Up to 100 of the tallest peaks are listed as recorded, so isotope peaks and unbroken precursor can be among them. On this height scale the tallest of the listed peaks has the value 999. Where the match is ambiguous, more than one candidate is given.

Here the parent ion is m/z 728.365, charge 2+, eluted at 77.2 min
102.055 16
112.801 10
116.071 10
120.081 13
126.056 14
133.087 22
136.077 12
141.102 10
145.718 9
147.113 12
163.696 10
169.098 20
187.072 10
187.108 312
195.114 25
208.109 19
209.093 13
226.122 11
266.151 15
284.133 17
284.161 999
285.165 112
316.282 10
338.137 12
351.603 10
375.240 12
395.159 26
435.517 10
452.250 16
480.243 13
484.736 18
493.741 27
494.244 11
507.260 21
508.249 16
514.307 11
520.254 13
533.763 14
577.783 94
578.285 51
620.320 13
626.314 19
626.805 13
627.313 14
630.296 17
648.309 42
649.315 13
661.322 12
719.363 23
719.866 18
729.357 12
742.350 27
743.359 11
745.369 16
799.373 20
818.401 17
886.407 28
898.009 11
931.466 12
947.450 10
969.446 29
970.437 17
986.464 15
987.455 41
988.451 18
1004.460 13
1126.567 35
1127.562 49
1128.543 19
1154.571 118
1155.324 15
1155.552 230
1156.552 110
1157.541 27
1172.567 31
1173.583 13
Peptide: QPEGLPHGSTPAPPA (90%)
PTMs: none
Chemical formula: C64H98N18O21
Bonds covered: 5 of 14
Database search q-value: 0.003
Observed mass: 1454.715 Da
Specificity: one end was not made by the enzyme
Assigned peaks: y2 (187.108) | y3 (284.161) | y5 (452.250) | y10 (931.466) | b2 (226.122) | b10 (1004.460) | b12 (1172.567) | y2-H2O (169.098) | y3-H2O (266.151) | b2-H2O (208.109) | b2-NH3 (209.093) | b3-NH3 (338.137) | b4-NH3 (395.159) | b5-H2O (507.260) | b5-NH3 (508.249) | b7-NH3 (742.350) | b8-NH3 (799.373) | b9-NH3 (886.407) | b10-H2O (986.464) | b10-NH3 (987.455) | b10-H2O^2 (493.741) | b12-H2O (1154.571) | b12-NH3 (1155.552) | b12-H2O^2 (577.783) | b13-H2O^2 (626.314) | b13-NH3^2 (626.805) | precursor-H2O^2 (719.363) | int(EG) (187.072) | int(PP) (195.114) | imm(E) (102.055) | y3 iso1 (285.165) | b10-H2O^2 iso1 (494.244) | b12-H2O^2 iso1 (578.285) | precursor-H2O^2 iso1 (719.866) | b7-NH3 iso1 (743.359) | b10-NH3 iso1 (988.451) | b12-NH3 iso1 (1156.552)

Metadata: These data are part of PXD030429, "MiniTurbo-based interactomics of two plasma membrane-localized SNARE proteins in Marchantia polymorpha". The sample analysed here came from Marchantia polymorpha. Proteolysis was carried out with trypsin. Note that the data were acquired on Q Exactive with HCD fragmentation.